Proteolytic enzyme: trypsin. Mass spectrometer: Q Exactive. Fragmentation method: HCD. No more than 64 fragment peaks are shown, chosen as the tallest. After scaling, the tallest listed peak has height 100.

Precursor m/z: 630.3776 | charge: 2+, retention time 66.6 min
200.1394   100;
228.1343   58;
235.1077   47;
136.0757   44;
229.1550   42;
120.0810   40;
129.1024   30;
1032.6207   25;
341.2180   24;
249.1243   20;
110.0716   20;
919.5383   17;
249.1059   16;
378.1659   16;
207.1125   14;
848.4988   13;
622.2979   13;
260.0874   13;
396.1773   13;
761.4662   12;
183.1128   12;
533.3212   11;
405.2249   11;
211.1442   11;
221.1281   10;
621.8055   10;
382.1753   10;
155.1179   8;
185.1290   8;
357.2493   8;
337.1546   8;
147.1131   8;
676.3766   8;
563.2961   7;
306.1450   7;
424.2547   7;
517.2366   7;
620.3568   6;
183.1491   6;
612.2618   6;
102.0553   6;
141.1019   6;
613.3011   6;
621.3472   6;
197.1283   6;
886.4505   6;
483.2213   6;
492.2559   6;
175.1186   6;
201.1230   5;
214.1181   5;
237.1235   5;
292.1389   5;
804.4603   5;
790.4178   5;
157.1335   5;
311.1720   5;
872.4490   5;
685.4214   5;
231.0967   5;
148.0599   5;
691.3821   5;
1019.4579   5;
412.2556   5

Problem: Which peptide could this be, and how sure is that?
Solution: NILASPGHIKPL
Chance of being right: 99%
Alternative assignments: none found

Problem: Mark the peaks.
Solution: 110.0716: imm H | 200.1394: a2 | 211.1442: y2-18 | 228.1343: b2 | 229.1550: y2 | 292.1389: int PGH | 341.2180: b3 | 357.2493: y3 | 405.2249: int PGHI | 412.2556: b4 | 533.3212: int PGHIK | 761.4662: y7 | 790.4178: b8 | 848.4988: y8 | 919.5383: y9 | 1032.6207: y10

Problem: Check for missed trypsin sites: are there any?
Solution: There are none.

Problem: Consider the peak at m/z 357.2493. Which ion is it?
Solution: m/z 357.2493 is due to y3, that is, the last 3 residues (KPL), charge 1+.

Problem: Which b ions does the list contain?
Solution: b2, b3, b4 and b8.